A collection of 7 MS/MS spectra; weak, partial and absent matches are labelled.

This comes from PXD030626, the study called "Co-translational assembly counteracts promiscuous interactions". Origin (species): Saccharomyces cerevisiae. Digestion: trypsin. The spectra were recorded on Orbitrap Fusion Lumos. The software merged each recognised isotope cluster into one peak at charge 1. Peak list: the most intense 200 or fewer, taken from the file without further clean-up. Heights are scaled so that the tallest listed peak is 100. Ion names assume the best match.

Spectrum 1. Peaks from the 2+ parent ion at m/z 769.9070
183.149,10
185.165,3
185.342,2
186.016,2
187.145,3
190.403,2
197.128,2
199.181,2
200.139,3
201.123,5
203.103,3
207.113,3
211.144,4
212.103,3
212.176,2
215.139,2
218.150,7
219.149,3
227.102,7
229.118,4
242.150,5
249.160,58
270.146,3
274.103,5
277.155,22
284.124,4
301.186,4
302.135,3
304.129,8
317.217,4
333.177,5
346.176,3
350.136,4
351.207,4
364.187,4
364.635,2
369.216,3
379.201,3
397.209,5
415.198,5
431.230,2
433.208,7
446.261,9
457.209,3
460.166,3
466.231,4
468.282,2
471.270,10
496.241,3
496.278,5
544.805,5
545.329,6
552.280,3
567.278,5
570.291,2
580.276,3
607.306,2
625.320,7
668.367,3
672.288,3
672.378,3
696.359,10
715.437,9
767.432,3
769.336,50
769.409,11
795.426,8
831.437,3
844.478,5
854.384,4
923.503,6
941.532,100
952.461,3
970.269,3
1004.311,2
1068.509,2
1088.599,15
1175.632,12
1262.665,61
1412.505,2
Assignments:
317.217 → y3 +AVK
446.261 → y4 +E
545.329 → y5 +V
715.437 → y7 +GL
844.478 → y8 +E
941.532 → y9 +P
471.270 → y9++
1088.599 → y10 +F
544.805 → y10++
1175.632 → y11 +S
1262.665 → y12 +S
277.155 → b2 +YI
364.187 → b3 +S
346.176 → b3-H2O
433.208 → b4-H2O
580.276 → b5-H2O
249.160 → a2
201.123 → internal IS
227.102 → internal PE
229.118 → internal VE
284.124 → internal PEG
397.209 → internal PEGL
496.278 → internal PEGLV
625.320 → internal PEGLVE
Leading candidate: YISSFPEGLVEAVK (fairly confident)
Elemental formula: C72H111N15O22 | Theoretical neutral mass: 1537.8028 Da | Cleavages seen: 9 of 13 | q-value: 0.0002 | Residues whose order the peaks leave open: Y1-I2, G8-L9, A12-K14

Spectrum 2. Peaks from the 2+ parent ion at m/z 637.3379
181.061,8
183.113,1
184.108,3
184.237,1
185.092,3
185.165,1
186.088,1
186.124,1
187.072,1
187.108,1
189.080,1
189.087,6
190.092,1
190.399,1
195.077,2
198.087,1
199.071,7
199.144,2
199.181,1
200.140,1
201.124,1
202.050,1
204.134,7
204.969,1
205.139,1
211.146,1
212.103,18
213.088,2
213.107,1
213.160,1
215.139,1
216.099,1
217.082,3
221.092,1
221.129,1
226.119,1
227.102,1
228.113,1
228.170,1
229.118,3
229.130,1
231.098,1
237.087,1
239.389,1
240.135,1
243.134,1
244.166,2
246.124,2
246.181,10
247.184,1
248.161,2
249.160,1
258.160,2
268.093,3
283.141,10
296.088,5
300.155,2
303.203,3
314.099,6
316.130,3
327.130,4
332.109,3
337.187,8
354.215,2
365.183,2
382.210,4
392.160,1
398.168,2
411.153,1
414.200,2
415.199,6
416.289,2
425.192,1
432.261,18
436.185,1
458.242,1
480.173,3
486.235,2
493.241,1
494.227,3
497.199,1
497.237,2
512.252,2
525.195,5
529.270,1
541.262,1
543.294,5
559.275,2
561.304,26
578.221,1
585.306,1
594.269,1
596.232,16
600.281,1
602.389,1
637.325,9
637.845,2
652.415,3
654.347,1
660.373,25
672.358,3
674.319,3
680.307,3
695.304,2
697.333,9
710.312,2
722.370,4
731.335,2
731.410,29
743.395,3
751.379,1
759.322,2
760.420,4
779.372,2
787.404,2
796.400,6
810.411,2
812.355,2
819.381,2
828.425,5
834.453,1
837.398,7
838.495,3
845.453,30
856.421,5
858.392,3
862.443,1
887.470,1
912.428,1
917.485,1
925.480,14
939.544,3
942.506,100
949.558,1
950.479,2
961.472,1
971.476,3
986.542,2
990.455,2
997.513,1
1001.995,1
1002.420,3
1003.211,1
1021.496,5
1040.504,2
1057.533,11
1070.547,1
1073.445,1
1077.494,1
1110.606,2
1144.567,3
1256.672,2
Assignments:
204.134 → y2 +GK
303.203 → y3 +V
416.289 → y4 +I
652.415 → y6 +HV
838.495 → y7 +W
939.544 → y8 +T
1110.606 → y10 +GN
221.092 → b2 +YG
436.185 → b4 +NT
759.322 → b6 +WH
858.392 → b7 +V
971.476 → b8 +I
1070.547 → b9 +V
186.124 → y2-H2O
187.108 → y2-NH3
205.139 → y2 M+1
Leading candidate: YGNTWHVIVGK (fairly confident)
Elemental formula: C60H88N16O15 | Theoretical neutral mass: 1272.6615 Da | Cleavages seen: 9 of 10 | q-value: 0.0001 | Residues whose order the peaks leave open: G10-K11

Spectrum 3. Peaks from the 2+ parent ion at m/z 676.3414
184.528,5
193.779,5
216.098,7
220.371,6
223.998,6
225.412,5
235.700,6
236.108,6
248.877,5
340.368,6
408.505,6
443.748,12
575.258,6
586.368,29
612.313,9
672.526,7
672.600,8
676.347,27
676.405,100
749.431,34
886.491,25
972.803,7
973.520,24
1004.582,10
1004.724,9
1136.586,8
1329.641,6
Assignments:
586.368 → y5
749.431 → y6 +Y
886.491 → y7 +H
443.748 → y7++
973.520 → y8 +S
1136.586 → y9 +Y
612.313 → y10++ +S
216.098 → b3 +GAS
676.347 → precursor++
Leading candidate: GASYSHYGIQIR (confident)
Elemental formula: C60H90N18O18 | Theoretical neutral mass: 1350.6680 Da | Cleavages seen: 6 of 11 | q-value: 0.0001 | Residues whose order the peaks leave open: G1-A2, G8-R12

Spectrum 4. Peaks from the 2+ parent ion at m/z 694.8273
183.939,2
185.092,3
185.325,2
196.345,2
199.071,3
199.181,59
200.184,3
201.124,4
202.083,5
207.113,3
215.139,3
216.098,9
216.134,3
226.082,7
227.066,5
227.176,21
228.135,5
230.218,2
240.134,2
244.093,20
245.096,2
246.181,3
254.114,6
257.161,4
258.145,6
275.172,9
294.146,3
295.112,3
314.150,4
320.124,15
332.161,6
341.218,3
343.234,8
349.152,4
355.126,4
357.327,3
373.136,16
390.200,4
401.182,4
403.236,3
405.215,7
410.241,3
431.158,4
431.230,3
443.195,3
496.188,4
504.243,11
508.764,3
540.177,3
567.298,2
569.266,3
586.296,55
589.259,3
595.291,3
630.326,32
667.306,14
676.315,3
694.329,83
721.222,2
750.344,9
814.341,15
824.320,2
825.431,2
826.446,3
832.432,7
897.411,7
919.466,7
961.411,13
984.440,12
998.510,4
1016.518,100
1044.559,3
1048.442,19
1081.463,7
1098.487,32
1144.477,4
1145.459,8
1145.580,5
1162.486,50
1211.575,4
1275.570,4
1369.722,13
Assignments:
275.172 → y2 +QK
390.200 → y3 +D
504.243 → y4 +N
667.306 → y5 +Y
814.341 → y6 +M[Oxidation]
961.411 → y7 +F
1048.442 → y8 +S
1162.486 → y9 +N
1275.570 → y10 +I
227.176 → b2 +II
341.218 → b3 +N
257.161 → y2-H2O
258.145 → y2-NH3
750.344 → y6-CH4SO
897.411 → y7-CH4SO
984.440 → y8-CH4SO
1098.487 → y9-CH4SO
1144.477 → y9-H2O
1145.459 → y9-NH3
1211.575 → y10-CH4SO
410.241 → b4-H2O
199.181 → a2
349.152 → internal NSF
496.188 → internal NSFM[Oxidation]
540.177 → internal M[Oxidation]YND
200.184 → a2 M+1
Leading candidate: IINSFM[Oxidation]YNDQK (confident)
Elemental formula: C61H93N15O20S | Theoretical neutral mass: 1387.6442 Da | Cleavages seen: 9 of 10 | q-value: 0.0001 | Residues whose order the peaks leave open: Q10-K11

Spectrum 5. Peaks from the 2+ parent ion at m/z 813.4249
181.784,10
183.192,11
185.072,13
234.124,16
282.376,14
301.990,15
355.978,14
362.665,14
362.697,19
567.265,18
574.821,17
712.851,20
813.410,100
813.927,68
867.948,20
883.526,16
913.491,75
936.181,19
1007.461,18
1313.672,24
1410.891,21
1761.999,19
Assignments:
913.491 → y8
1313.672 → y12
712.851 → y13-NH3++
Leading candidate: LAQANNTPTSRPPMK (tentative)

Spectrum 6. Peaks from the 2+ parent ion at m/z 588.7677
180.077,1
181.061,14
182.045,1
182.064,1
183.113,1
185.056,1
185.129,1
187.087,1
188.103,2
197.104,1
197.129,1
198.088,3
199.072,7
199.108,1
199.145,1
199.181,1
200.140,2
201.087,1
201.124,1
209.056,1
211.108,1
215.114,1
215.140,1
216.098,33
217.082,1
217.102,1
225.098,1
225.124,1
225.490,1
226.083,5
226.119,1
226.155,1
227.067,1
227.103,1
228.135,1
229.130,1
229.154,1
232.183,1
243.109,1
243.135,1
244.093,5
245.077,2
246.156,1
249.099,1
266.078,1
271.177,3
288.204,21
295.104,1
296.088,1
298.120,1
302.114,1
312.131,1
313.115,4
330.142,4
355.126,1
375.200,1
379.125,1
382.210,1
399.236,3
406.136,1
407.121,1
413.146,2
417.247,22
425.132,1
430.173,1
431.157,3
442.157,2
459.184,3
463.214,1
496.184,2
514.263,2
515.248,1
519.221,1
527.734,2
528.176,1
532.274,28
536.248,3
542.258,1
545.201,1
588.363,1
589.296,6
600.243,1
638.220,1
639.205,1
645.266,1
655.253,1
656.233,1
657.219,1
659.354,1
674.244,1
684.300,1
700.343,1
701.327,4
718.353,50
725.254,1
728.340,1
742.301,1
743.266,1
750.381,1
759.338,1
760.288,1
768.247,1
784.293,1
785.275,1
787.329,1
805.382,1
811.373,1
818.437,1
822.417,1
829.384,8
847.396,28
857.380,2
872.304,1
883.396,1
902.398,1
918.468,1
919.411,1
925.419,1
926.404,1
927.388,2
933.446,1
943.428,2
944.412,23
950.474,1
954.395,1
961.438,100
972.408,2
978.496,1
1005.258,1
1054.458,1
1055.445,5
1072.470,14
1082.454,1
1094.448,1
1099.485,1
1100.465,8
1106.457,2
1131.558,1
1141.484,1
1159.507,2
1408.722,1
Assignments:
288.204 → y2 +LR
417.247 → y3 +E
532.274 → y4 +D
718.353 → y5 +W
847.396 → y6 +E
961.438 → y7 +N
216.098 → b2 +SQ
330.142 → b3 +N
459.184 → b4 +E
645.266 → b5 +W
760.288 → b6 +D
271.177 → y2-NH3
399.236 → y3-H2O
514.263 → y4-H2O
515.248 → y4-NH3
700.343 → y5-H2O
701.327 → y5-NH3
829.384 → y6-H2O
943.428 → y7-H2O
944.412 → y7-NH3
1072.470 → y8-NH3
536.248 → y8-H2O++
198.088 → b2-H2O
199.072 → b2-NH3
312.131 → b3-H2O
313.115 → b3-NH3
442.157 → b4-NH3
743.266 → b6-NH3
872.304 → b7-NH3
188.103 → a2
215.114 → internal QN-CO
215.140 → internal EL-CO
217.082 → internal DE-CO
225.124 → internal EL-H2O
226.083 → internal NE-H2O
227.067 → internal DE-H2O
243.109 → internal QN
243.135 → internal EL
244.093 → internal NE
245.077 → internal DE
302.114 → internal WD
413.146 → internal EWD-H2O
430.173 → internal NEW
431.157 → internal EWD
545.201 → internal NEWD
217.102 → b2 M+1
Leading candidate: SQNEWDELR (confident)
Elemental formula: C49H73N15O19 | Theoretical neutral mass: 1175.5207 Da | Cleavages seen: 6 of 8 | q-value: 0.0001 | Residues whose order the peaks leave open: S1-Q2, L8-R9

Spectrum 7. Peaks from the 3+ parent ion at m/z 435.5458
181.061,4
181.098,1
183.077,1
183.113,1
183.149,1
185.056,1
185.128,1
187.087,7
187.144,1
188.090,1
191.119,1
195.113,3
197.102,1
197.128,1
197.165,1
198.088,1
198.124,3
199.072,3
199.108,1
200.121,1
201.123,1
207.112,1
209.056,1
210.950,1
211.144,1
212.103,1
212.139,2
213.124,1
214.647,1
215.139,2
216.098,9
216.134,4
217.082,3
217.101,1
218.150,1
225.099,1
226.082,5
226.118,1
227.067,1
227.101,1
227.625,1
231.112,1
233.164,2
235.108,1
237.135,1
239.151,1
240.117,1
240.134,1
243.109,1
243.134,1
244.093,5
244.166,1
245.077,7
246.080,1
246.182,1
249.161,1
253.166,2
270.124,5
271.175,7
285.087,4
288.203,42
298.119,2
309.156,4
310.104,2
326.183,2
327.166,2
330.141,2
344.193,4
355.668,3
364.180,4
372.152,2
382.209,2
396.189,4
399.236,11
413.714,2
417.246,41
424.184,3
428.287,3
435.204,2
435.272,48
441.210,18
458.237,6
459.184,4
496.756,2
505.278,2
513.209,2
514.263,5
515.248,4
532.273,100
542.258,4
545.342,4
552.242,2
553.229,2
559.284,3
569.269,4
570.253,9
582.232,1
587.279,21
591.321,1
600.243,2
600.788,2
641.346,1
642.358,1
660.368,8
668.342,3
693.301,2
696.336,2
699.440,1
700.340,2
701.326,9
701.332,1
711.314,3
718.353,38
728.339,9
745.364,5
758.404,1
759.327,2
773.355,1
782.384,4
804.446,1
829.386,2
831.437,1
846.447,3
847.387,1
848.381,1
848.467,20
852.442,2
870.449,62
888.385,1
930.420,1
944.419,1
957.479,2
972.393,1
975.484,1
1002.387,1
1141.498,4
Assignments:
288.203 → y2 +LR
417.246 → y3 +E
532.273 → y4 +D
718.353 → y5 +W
847.387 → y6 +E
216.134 → b2 +KS
344.193 → b3 +Q
458.237 → b4 +N
587.279 → b5 +E
773.355 → b6 +W
888.385 → b7 +D
271.175 → y2-NH3
399.236 → y3-H2O
200.121 → y3-H2O++
514.263 → y4-H2O
515.248 → y4-NH3
700.340 → y5-H2O
701.326 → y5-NH3
829.386 → y6-H2O
944.419 → y7-NH3
198.124 → b2-H2O
199.108 → b2-NH3
326.183 → b3-H2O
327.166 → b3-NH3
441.210 → b4-NH3
569.269 → b5-H2O
570.253 → b5-NH3
559.284 → a5
745.364 → a6
198.088 → internal SQ-H2O
215.139 → internal EL-CO
216.098 → internal SQ
217.082 → internal DE-CO
226.082 → internal NE-H2O
227.067 → internal DE-H2O
243.109 → internal QN
243.134 → internal EL
244.093 → internal NE
245.077 → internal DE
330.141 → internal SQN
372.152 → internal QNE
459.184 → internal SQNE
217.101 → internal SQ M+1
246.080 → internal DE M+1
Leading candidate: KSQNEWDELR (confident)
Elemental formula: C55H85N17O20 | Theoretical neutral mass: 1303.6157 Da | Cleavages seen: 7 of 9 | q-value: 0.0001 | Residues whose order the peaks leave open: K1-S2, L9-R10